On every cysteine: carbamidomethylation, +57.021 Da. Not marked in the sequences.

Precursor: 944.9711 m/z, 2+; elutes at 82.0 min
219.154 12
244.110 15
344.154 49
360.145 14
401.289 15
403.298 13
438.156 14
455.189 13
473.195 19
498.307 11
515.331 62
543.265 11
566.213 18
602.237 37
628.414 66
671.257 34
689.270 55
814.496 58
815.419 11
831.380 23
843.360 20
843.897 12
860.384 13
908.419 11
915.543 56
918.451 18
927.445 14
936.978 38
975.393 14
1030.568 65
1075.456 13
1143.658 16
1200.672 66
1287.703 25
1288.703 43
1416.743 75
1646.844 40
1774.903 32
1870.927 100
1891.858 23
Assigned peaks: 401.289 (y3), 515.331 (y4), 628.414 (y5), 814.496 (y6), 915.543 (y7), 1030.568 (y8), 1143.658 (y9), 1200.672 (y10), 1287.703 (y11), 1416.743 (y12), 1646.844 (y14), 1774.903 (y16), 344.154 (b4), 473.195 (b5), 602.237 (b6), 689.270 (b7), 1075.456 (b11), 498.307 (y4-NH3), 815.419 (y14-NH3(2+)), 455.189 (b5-H2O), 671.257 (b7-H2O)
Proposed sequence: NGATEESGLDTWLNLLR - very high
Mods: none
Elemental formula: C81H129N23O29
Calculated monoisotopic mass: 1887.9327 Da
Precursor error: -2.6 ppm
Share of listed intensity explained: 66%
Backbone bonds with an ion: 13 of 16
Precursor neutral mass: 1887.928 Da

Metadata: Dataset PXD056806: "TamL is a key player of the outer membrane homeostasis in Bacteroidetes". Taxon: Flavobacterium johnsoniae. Experimental condition: medium: CYE medium. Proteins were proteolysed with trypsin. These spectra were measured on timsTOF Pro.